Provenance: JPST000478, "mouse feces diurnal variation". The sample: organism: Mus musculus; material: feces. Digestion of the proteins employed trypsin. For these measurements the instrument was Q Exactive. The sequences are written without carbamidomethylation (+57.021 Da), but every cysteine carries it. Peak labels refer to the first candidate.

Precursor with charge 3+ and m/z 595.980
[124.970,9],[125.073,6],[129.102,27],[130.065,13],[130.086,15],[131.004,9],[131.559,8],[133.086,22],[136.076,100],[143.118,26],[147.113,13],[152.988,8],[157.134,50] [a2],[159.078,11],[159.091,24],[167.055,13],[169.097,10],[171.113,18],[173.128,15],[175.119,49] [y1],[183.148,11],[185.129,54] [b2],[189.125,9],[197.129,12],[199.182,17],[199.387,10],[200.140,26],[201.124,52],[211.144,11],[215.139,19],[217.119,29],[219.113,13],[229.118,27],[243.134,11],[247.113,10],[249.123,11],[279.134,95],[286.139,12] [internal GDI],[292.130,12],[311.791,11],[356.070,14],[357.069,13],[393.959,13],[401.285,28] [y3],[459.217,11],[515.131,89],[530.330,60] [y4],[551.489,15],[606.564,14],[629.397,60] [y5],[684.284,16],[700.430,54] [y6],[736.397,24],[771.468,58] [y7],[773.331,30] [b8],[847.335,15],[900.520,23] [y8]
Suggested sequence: ALAETDGDIEAAVEILR (prob. 99%)
Modifications: none; Formula: C76H128N20O29; Monoisotopic mass: 1784.9156 Da; Intensity explained: 33%; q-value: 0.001; Residues whose order the peaks leave open: A1-L2, A3-D8